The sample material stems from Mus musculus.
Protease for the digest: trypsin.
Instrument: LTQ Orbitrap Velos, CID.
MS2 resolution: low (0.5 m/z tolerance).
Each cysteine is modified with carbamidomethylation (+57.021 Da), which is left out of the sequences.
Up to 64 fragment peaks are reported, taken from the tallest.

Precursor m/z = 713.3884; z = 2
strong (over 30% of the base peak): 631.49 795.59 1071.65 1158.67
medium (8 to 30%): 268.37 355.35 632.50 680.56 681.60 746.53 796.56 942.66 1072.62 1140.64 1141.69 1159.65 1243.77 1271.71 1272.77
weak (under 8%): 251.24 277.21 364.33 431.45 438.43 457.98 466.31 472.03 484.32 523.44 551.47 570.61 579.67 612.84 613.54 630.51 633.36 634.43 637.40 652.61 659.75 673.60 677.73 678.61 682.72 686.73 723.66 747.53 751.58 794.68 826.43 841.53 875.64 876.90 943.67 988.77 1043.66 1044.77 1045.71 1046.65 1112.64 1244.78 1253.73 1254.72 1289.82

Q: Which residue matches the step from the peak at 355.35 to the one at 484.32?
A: Observed 128.97, residue mass 129.04, matched to glutamate (E).

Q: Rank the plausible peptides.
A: TR(+10)LGLEDFESLK(+8)
Estimated confidence: high, 99%
Close rivals: none

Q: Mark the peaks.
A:
355.35 → y3
484.32 → y4
631.49 → y5
746.53 → y6
875.64 → y7
988.77 → y8
1045.71 → y9
438.43 → b4
551.47 → b5
680.56 → b6
795.59 → b7
942.66 → b8
1071.65 → b9
1271.71 → b11
466.31 → y4-H2O
613.54 → y5-H2O
251.24 → b2-NH3
364.33 → b3-NH3
1140.64 → b10-H2O
1253.73 → b11-H2O
1043.66 → a9
1243.77 → a11
268.37 → y2 or b2
1158.67 → y10 or b10
632.50 → y5 isotope
681.60 → b6 isotope
747.53 → y6 isotope
796.56 → b7 isotope
943.67 → b8 isotope
1046.65 → y9 isotope
1072.62 → b9 isotope
1272.77 → b11 isotope